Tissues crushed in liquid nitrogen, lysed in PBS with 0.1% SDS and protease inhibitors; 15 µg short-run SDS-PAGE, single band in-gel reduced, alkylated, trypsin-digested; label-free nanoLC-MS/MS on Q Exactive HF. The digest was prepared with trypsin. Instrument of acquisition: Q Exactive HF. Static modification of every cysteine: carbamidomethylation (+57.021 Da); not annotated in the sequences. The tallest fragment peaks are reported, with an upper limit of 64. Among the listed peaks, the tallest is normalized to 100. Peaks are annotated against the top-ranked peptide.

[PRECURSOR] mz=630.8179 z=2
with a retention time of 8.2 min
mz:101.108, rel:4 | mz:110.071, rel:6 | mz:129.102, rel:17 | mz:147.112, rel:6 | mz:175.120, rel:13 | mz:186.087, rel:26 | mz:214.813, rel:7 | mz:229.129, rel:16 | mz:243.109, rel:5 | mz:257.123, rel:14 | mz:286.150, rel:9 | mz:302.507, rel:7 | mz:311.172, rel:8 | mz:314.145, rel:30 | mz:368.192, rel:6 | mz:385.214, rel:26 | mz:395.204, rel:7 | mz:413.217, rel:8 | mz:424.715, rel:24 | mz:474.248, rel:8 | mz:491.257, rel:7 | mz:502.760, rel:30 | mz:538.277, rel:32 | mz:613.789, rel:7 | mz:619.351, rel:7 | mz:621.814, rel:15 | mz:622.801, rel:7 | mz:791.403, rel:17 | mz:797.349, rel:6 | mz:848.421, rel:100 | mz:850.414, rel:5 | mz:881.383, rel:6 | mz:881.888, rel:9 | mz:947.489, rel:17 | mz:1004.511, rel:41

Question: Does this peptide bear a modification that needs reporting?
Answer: Nope.

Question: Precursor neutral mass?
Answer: A neutral mass of 1259.621 Da follows from (m/z − 1.00728) × 2.

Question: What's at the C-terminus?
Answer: It is arginine (R).

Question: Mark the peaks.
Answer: {"y1": 175.120, "y5": 491.257, "y6": 619.351, "y8": 791.403, "y9": 848.421, "y9(2+)": 424.715, "y10": 947.489, "y10(2+)": 474.248, "y11": 1004.511, "y11(2+)": 502.760, "y12(2+)": 538.277, "b3": 186.087, "b4": 257.123, "b5": 314.145, "b6": 413.217, "b6-18": 395.204, "a4": 229.129, "a5": 286.150, "parent-18(2+)": 621.814, "imm(K)": 101.108}

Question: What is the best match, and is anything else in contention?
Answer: GGAAGVGGDKTTGGR, probability 99%